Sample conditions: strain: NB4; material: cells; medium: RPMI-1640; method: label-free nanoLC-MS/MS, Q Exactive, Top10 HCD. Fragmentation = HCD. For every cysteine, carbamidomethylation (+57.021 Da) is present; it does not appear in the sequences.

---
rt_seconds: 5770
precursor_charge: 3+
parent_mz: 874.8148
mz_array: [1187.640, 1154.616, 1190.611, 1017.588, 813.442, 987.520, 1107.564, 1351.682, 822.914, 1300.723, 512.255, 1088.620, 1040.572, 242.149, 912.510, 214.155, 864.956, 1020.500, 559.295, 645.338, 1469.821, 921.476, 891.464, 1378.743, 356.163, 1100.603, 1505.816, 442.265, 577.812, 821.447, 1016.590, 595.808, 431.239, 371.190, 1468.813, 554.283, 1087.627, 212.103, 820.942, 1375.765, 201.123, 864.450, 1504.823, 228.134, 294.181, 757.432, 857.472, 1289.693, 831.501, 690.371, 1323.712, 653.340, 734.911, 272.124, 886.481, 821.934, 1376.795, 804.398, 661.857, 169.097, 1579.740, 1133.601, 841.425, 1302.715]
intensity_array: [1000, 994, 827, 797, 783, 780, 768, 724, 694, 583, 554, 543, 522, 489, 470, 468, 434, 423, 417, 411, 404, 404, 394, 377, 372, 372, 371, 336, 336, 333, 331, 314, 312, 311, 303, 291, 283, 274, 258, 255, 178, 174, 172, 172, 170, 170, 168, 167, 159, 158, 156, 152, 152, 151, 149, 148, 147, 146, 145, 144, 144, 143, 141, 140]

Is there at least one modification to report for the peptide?
None.

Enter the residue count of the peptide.
23 amino acid residues.

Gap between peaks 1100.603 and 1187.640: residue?
The spacing of 87.037 matches serine (S), whose residue mass is 87.032.

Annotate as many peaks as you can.
  294.181 y(2) +FK
  431.239 y(3) +H
  757.432 y(6) +NVL
  886.481 y(7) +E
  987.520 y(8) +T
  1100.603 y(9) +I
  1187.640 y(10) +S
  1300.723 y(11) +I
  1468.813 y(13) +PA
  734.911 y(13)^2
  813.442 b(7)
  912.510 b(8) +V
  1040.572 b(9) +Q
  1154.616 b(10) +N
  577.812 b(10)^2
  661.857 b(12)^2 +PA
  653.340 b(12)-NH3^2
  1504.823 b(14)-H2O
  1469.821 y(13) M+1

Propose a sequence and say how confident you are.
LRVELSDVQNPAISITENVLHFK
Chance of being right: 99%

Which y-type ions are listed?
y2, y3, y6, y7, y8, y9, y10, y11 and y13.